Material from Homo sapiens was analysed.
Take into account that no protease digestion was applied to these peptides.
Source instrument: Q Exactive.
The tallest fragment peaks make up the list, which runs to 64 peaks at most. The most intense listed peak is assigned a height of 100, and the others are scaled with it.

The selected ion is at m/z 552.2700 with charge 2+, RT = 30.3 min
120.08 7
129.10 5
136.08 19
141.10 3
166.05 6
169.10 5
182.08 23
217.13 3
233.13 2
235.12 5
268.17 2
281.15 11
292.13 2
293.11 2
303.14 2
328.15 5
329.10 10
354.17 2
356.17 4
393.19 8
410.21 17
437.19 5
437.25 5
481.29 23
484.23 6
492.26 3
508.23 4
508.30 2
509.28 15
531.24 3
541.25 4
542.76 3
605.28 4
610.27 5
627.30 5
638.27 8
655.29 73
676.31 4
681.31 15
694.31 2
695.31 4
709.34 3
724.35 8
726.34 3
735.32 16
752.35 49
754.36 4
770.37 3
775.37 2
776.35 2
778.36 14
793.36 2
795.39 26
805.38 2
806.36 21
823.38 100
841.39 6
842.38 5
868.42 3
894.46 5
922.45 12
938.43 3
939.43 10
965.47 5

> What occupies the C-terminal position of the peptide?
Tyrosine, written Y.

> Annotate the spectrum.
182.08: y_1 +Y, 281.15: y_2 +V, 356.17: b_3 +FAH, 484.23: b_4 +Q, 541.25: b_5 +G, 655.29: b_6 +N, 328.15: b_6++, 752.35: b_7 +P, 823.38: b_8 +A, 922.45: b_9 +V, 939.43: y_9-NH3, 638.27: b_6-NH3, 735.32: b_7-NH3, 805.38: b_8-H2O, 806.36: b_8-NH3, 627.30: a_6, 724.35: a_7, 795.39: a_8, 894.46: a_9, 141.10: int(PA-CO), 169.10: int(PA), 268.17: int(PAV), 437.19: int(HQGN), 136.08: immonium Y

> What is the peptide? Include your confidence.
FAHQGNPAVY, 0.99

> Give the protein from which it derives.
Nuclear receptor coactivator 3 (NCOA3, Q9Y6Q9), residues 1381 to 1390.

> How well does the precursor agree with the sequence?
The calculated m/z is 552.2671, so the error is +5.3 ppm.